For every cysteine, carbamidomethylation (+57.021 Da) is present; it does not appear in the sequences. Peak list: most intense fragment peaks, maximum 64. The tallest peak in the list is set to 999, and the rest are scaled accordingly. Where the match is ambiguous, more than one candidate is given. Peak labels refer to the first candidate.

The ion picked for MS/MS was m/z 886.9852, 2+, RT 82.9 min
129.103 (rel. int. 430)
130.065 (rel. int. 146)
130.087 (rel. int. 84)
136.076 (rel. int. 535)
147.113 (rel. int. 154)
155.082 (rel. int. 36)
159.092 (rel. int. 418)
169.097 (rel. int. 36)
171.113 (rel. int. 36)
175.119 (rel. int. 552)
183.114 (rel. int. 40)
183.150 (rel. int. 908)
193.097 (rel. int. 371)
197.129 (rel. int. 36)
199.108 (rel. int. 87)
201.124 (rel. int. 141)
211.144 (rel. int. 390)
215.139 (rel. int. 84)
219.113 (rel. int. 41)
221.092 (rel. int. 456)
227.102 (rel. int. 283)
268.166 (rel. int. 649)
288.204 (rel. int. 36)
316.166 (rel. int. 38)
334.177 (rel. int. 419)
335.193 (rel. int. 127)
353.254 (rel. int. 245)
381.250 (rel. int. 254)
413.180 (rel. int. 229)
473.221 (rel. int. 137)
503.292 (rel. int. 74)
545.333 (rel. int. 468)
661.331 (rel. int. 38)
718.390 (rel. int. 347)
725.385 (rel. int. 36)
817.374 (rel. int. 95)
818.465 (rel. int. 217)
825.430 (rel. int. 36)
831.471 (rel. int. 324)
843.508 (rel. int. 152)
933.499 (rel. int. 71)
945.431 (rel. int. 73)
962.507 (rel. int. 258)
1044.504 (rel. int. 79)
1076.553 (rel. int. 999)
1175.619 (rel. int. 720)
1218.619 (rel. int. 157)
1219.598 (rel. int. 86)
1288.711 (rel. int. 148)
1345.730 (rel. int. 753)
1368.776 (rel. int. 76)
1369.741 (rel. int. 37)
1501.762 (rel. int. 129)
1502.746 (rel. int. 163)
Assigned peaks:
147.11: y1
335.19: y3
545.33: y5
843.51: y8
1368.78: y12
221.09: b2
334.18: b3
817.37: b7
129.10: y1-H2O
130.09: y1-NH3
316.17: b3-H2O
193.10: a2
413.18: int. PEW
136.08: Imm-Y
159.09: Imm-W
Proposed sequence: GYLAPEWLANLPITSK
Assignment confidence: 0.99
Molecular formula: C84H129N19O23
Explained intensity: 31%
Stretches of unproven order: G1-Y2, P5-W7, A9-L11, P12-I13, T14-S15

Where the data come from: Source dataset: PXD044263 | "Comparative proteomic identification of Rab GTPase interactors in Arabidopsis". The sample under study is from Arabidopsis thaliana. The sample: strain: Col-0; material: roots; treatment: naphthyl acetic acid; dose: 5 µM; time: 3 days after treatment (17 days growth); medium: 0.3x Murashige and Skoog, 1% sucrose, liquid; extract: anti-GFP co-immunoprecipitation of crosslinked microsomes. enzyme=trypsin. Source instrument: Q Exactive.